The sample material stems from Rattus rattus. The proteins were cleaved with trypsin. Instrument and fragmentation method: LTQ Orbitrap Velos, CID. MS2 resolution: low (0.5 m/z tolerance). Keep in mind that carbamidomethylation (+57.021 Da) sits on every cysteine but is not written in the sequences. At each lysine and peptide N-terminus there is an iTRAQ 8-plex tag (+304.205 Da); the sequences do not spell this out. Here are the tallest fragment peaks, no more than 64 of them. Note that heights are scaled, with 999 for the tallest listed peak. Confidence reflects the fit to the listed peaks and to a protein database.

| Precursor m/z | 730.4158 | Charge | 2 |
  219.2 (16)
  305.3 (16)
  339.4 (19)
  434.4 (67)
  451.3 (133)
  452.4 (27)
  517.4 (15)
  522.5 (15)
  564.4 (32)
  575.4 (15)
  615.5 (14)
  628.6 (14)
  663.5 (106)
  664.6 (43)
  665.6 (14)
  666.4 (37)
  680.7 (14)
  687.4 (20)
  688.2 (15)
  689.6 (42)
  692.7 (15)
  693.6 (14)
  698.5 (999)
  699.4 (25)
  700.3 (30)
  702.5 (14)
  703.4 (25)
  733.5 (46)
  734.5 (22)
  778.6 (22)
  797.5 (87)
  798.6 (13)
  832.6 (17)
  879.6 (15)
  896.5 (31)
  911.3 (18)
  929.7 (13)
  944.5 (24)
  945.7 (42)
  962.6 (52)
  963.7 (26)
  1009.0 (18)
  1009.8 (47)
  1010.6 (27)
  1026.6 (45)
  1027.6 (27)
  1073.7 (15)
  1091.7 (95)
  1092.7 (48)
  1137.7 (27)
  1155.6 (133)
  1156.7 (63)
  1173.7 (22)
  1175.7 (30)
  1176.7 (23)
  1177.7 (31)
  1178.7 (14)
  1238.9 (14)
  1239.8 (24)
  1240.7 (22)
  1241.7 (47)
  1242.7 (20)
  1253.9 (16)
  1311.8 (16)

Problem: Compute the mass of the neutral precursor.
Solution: Result 1458.817 Da; calc: (m/z − 1.00728) × 2.

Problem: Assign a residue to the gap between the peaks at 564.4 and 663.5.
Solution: Observed 99.1, residue mass 99.1, matched to valine (V).

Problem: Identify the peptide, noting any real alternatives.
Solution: {"EM(+15.99)TDVLK": 0.98}

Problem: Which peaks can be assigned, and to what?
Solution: [(451.3, "y(1)"), (564.4, "y(2)"), (663.5, "y(3)"), (778.6, "y(4)"), (1026.6, "y(6)"), (797.5, "b(4)"), (896.5, "b(5)"), (452.4, "y(1) 13C"), (664.6, "y(3) 13C"), (798.6, "b(4) 13C"), (1027.6, "y(6) 13C")]

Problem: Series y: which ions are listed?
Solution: y1, y2, y3, y4 and y6.

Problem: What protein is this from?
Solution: Transcription elongation factor SPT5 (Supt5h, A0A8I5ZR84, Rattus norvegicus), residues 258 to 264.

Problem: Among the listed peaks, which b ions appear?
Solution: b4 and b5.

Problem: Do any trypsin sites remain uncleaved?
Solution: Missed sites: 0.